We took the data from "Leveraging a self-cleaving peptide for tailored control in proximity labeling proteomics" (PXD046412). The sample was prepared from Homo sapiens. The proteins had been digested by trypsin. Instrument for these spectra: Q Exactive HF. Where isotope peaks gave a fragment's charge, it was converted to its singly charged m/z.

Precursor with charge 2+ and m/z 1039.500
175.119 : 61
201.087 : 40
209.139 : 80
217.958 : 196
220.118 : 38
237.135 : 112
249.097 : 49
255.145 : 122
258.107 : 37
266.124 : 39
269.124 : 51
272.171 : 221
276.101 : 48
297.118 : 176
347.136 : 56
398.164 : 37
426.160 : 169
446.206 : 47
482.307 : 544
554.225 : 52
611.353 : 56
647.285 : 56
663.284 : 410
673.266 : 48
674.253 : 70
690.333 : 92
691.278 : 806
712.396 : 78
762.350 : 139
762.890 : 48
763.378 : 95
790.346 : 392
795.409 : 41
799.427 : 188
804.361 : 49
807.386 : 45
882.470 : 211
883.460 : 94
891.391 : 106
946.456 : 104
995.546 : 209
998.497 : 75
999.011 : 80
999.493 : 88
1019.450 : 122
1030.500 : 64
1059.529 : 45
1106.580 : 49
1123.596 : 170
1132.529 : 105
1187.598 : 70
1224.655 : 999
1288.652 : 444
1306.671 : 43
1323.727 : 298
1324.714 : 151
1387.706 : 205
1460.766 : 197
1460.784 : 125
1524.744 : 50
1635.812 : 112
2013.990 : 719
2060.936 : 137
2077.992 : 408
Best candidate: [Gln->pyro-Glu]-QNAEQHVTQLM[Oxidation]STEPLPR - 99%
Matched intensity: 74%
Cleavages seen: 14 of 17
Order taken from the database: Q1-A3, P15-L16
Annotated peaks:
mz,ion
175.119,y1
201.087,int(AE)
209.139,int(HV-CO)
237.135,int(HV)
255.145,y2-NH3
258.107,int(EQ)
266.124,int(QH)
269.124,a3
272.171,y2
297.118,b3
398.164,a4
426.160,b4
482.307,y4
554.225,b5
611.353,y5
663.284,a6
673.266,b6-H2O
674.253,b6-NH3
691.278,b6
712.396,y6
762.350,a7
762.890,y13^2
790.346,b7
799.427,y7
882.470,y8-CH4SO
891.391,b8
946.456,y8
995.546,y9-CH4SO
1019.450,b9
1030.500,prec-H2O^2
1132.529,b10
1187.598,y10
1224.655,y11-CH4SO
1288.652,y11
1323.727,y12-CH4SO
1387.706,y12
1460.784,y13-CH4SO
1635.812,y14-NH3
2077.992,prec